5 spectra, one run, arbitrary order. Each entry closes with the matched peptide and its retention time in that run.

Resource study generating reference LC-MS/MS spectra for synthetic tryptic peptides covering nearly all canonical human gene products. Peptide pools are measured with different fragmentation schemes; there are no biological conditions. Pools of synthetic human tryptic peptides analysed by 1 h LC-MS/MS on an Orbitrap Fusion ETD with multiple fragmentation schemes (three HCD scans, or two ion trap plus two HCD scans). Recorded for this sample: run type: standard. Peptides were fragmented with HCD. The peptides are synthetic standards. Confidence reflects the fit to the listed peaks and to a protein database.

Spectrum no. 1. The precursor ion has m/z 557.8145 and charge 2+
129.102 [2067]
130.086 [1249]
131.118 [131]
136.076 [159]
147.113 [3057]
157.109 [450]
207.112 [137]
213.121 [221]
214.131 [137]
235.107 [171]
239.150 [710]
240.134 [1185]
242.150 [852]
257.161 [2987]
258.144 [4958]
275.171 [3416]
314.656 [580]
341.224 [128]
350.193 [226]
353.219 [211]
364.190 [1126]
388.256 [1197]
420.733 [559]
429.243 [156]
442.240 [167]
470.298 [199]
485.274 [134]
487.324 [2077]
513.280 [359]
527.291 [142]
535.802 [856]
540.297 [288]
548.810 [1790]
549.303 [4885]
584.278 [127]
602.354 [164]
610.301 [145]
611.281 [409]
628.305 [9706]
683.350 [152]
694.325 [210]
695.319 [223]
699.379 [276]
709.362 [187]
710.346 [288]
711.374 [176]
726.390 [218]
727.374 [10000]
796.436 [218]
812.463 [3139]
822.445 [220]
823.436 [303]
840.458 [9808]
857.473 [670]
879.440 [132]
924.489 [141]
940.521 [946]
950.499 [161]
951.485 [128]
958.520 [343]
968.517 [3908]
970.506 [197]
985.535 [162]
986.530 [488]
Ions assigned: {"129.102": "y1-18", "130.086": "y1-17", "147.113": "y1", "242.150": "int IQ", "257.161": "y2-18", "258.144": "y2-17", "275.171": "y2", "314.656": "b6^2", "364.190": "b7^2", "388.256": "y3", "420.733": "b8^2", "429.243": "y8^2", "442.240": "b4", "470.298": "y4-17", "487.324": "y4", "513.280": "b5", "548.810": "parent-18^2", "549.303": "parent-17^2", "602.354": "y5", "611.281": "b6-17", "628.305": "b6", "699.379": "a7", "709.362": "b7-18", "710.346": "b7-17", "727.374": "b7", "812.463": "a8", "822.445": "b8-18", "823.436": "b8-17", "840.458": "b8", "857.473": "y8", "940.521": "a9", "950.499": "b9-18", "951.485": "b9-17", "958.520": "y9", "968.517": "b9"}
Suggested sequence: RTPSADVIQK (secure, 99%)
Retention time: 17.6 min

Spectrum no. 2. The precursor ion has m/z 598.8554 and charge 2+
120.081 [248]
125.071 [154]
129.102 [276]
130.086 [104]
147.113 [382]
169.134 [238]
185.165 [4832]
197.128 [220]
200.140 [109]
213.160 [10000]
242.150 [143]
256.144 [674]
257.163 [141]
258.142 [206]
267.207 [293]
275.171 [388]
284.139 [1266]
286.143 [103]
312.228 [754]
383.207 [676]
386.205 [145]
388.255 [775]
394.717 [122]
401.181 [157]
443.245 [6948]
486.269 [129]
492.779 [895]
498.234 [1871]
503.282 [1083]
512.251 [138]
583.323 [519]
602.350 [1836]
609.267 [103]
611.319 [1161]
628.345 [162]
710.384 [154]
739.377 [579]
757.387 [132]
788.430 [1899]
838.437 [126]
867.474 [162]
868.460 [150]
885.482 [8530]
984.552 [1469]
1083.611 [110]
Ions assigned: {"129.102": "y1-18", "130.086": "y1-17", "147.113": "y1", "169.134": "int VP-28", "185.165": "a2", "197.128": "int VP", "213.160": "b2", "242.150": "int IQ", "256.144": "int PW-28", "258.142": "y2-17", "275.171": "y2", "284.139": "int PW", "312.228": "b3", "383.207": "int VPW", "386.205": "y6-17^2", "388.255": "y3", "394.717": "y6^2", "401.181": "int WVD", "443.245": "y7^2", "492.779": "y8^2", "498.234": "int PWVD", "503.282": "y4", "602.350": "y5", "611.319": "int PWVDI", "739.377": "int PWVDIQ", "788.430": "y6", "867.474": "y7-18", "868.460": "y7-17", "885.482": "y7", "984.552": "y8", "1083.611": "y9"}
Suggested sequence: LVVPWVDIQK (secure, 99%)
Retention time: 47.5 min

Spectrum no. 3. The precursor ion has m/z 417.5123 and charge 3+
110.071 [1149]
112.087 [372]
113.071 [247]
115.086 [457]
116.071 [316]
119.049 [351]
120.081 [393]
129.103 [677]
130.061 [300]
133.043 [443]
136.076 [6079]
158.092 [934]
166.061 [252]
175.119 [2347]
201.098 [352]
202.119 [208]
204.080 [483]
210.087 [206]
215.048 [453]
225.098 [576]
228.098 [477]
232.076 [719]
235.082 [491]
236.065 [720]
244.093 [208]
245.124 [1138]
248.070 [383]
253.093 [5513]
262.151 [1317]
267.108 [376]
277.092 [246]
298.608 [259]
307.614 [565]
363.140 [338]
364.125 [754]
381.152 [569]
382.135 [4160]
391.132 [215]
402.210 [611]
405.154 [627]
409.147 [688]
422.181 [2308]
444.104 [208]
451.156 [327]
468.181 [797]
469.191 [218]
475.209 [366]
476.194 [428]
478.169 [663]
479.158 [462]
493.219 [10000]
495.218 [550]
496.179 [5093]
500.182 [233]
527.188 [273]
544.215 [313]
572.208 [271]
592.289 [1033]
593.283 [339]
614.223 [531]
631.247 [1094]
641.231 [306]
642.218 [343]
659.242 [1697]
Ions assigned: {"110.071": "imm(H)", "112.087": "imm(R-17)", "133.043": "imm(C(cam))", "136.076": "imm(Y)", "158.092": "y1-17", "175.119": "y1", "204.080": "int AC(cam)-28", "225.098": "a2", "232.076": "int AC(cam)", "235.082": "b2-18", "244.093": "int EN", "245.124": "y2-17", "248.070": "int C(cam)S", "253.093": "b2", "262.151": "y2", "267.108": "int HE", "363.140": "int HEN-18", "364.125": "b3-18", "381.152": "int HEN", "382.135": "b3", "405.154": "y3-17", "422.181": "y3", "468.181": "a4", "475.209": "y4-18", "476.194": "y4-17", "478.169": "b4-18", "493.219": "y4", "496.179": "b4", "544.215": "int HENY", "592.289": "y5", "631.247": "a5", "641.231": "b5-18", "642.218": "b5-17", "659.242": "b5"}
Suggested sequence: DHENYVAC(cam)SR (secure, 99%)
Retention time: 15.0 min

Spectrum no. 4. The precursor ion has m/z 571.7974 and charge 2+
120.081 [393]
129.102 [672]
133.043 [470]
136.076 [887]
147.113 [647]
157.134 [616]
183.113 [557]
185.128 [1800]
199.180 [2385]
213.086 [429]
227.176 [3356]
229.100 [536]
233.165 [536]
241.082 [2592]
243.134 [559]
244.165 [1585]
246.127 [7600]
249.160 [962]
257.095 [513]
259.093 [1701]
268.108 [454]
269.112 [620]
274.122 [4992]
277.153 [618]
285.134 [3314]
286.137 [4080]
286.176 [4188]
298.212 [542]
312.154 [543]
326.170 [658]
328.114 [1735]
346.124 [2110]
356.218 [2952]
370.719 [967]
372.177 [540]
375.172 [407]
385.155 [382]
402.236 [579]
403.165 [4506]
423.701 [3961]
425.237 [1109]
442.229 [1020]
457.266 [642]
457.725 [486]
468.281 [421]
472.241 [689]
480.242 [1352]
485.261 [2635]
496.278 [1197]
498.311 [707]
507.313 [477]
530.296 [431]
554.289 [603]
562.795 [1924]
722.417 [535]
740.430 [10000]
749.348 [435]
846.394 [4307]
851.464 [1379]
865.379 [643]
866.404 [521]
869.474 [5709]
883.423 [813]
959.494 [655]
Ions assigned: {"129.102": "y1-18", "133.043": "a1", "147.113": "y1", "244.165": "y2", "246.127": "a2", "274.122": "b2", "370.719": "y7^2", "375.172": "a3", "385.155": "b3-18", "402.236": "y4", "403.165": "b3", "530.296": "y5", "562.795": "parent-18^2", "722.417": "y7-18", "740.430": "y7", "851.464": "y8-18", "869.474": "y8"}
Suggested sequence: C(cam)LEPLQGTPK (secure, 99%)
Retention time: 27.9 min

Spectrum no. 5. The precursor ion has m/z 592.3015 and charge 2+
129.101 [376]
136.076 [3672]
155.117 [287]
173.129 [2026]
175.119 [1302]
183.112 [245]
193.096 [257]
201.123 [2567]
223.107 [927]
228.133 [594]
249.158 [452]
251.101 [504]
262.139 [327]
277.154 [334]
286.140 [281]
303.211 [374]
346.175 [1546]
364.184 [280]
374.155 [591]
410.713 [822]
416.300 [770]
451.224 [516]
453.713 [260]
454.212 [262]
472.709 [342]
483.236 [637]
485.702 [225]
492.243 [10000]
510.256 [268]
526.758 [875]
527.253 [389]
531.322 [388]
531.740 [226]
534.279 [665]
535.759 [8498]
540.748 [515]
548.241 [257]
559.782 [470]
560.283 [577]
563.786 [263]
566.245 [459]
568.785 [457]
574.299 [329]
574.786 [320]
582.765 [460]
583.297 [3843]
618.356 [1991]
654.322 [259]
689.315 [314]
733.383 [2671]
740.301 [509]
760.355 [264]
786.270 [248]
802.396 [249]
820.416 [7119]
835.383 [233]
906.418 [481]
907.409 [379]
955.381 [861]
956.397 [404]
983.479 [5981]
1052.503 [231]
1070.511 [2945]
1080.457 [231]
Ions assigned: {"136.076": "imm(Y)", "173.129": "a2", "175.119": "y1", "183.112": "b2-18", "201.123": "b2", "223.107": "int SY-28", "251.101": "int SY", "303.211": "y2", "346.175": "b3-18", "364.184": "b3", "410.713": "y7^2", "416.300": "y3", "483.236": "y8-18^2", "492.243": "y8^2", "526.758": "y9-18^2", "531.322": "y4", "535.759": "y9^2", "566.245": "b5", "583.297": "parent-18^2", "618.356": "y5", "733.383": "y6", "820.416": "y7", "983.479": "y8", "1052.503": "y9-18", "1070.511": "y9"}
Suggested sequence: LSYSDSDLKR (secure, 99%)
Retention time: 21.4 min